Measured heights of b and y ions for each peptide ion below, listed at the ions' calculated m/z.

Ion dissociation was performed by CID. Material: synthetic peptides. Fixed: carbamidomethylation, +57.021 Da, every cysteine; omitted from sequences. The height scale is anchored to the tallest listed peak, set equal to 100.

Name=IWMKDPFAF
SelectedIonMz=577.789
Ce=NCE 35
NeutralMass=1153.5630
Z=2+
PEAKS
[166.09, 8] y1
[237.12, 2] y2
[280.16, 1] b4^2
[300.17, 6] b2
[384.19, 10] y3
[386.20, 1] b6^2
[428.21, 2] y7^2
[431.21, 9] b3
[459.73, 6] b7^2
[481.24, 74] y4
[495.25, 100] b8^2
[521.25, 7] y8^2
[559.31, 42] b4
[596.27, 1] y5
[674.33, 2] b5
[724.37, 1] y6
[771.39, 1] b6
[855.41, 1] y7
[918.45, 1] b7
[989.49, 30] b8
[1041.49, 3] y8

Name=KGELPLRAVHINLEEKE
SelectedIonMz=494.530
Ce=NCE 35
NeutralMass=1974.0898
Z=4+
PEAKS
[148.06, 2] y1
[158.09, 1] b3^2
[186.12, 1] b2
[203.10, 1] y3^2
[276.16, 2] y2
[315.17, 1] b3
[319.70, 1] b6^2
[322.20, 1] b9^3
[324.17, 1] y5^2
[337.84, 1] y8^3
[367.89, 3] b10^3
[381.19, 1] y6^2
[394.54, 4] y10^3
[397.75, 1] b7^2
[405.20, 6] y3
[405.58, 6] b11^3
[433.27, 2] b8^2
[437.73, 20] y7^2
[443.60, 17] b12^3
[481.29, 12] b13^3
[482.80, 4] b9^2
[484.27, 1] y12^3
[506.26, 1] y8^2
[516.62, 3] y13^3
[524.31, 10] b14^3
[534.24, 6] y4
[551.33, 36] b10^2
[554.32, 7] y14^3
[555.79, 2] y9^2
[567.32, 11] b15^3
[591.31, 2] y10^2
[597.33, 4] y15^3
[607.87, 3] b11^2
[610.02, 12] b16^3
[616.34, 100] y16^3
[638.39, 1] b6
[647.32, 9] y5
[664.89, 4] b12^2
[669.36, 1] y11^2
[721.44, 3] b13^2
[761.37, 11] y6
[774.43, 3] y13^2
[785.96, 6] b14^2
[794.49, 1] b7
[830.97, 1] y14^2
[850.48, 12] b15^2
[865.53, 1] b8
[874.45, 1] y7
[895.49, 1] y15^2
[964.59, 1] b9
[1011.51, 1] y8
[1101.65, 1] b10
[1214.74, 1] b11

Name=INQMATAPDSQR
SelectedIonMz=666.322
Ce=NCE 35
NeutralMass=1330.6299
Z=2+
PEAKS
[228.13, 2] b2
[303.18, 1] y2
[337.17, 1] y6^2
[356.19, 10] b3
[390.21, 7] y3
[423.21, 1] y8^2
[487.23, 10] b4
[505.24, 2] y4
[552.76, 15] y10^2
[558.27, 16] b5
[602.29, 100] y5
[609.78, 5] y11^2
[659.32, 2] b6
[673.33, 28] y6
[730.36, 28] b7
[774.37, 45] y7
[827.41, 3] b8
[845.41, 34] y8
[942.43, 2] b9
[976.45, 17] y9
[1029.47, 1] b10
[1104.51, 5] y10
[1157.53, 1] b11
[1218.55, 1] y11

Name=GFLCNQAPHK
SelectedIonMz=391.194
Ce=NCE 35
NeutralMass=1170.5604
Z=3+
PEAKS
[147.11, 1] y1
[205.10, 10] b2
[226.63, 1] y4^2
[284.17, 1] y2
[318.18, 3] b3
[347.69, 2] y6^2
[381.22, 3] y3
[427.70, 18] y7^2
[452.26, 1] y4
[478.21, 1] b4
[484.24, 100] y8^2
[513.23, 1] b9^2
[557.78, 1] y9^2
[580.32, 1] y5
[592.25, 1] b5
[694.36, 1] y6
[720.31, 1] b6
[791.35, 1] b7

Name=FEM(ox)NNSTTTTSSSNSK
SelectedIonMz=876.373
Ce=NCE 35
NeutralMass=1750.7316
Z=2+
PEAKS
[277.12, 3] b2
[348.19, 12] y3
[406.19, 3] y8^2
[424.15, 11] b3
[435.22, 18] y4
[507.24, 1] y10^2
[522.25, 36] y5
[538.20, 10] b4
[609.28, 81] y6
[652.24, 26] b5
[710.33, 79] y7
[738.32, 90] y14^2
[739.27, 22] b6
[802.84, 8] y15^2
[811.38, 77] y8
[840.32, 25] b7
[912.43, 100] y9
[941.37, 12] b8
[1013.47, 77] y10
[1042.41, 10] b9
[1100.51, 73] y11
[1143.46, 11] b10
[1214.55, 29] y12
[1230.49, 7] b11
[1317.53, 6] b12
[1328.59, 44] y13
[1404.56, 2] b13
[1475.63, 9] y14
[1518.60, 7] b14
[1605.63, 3] b15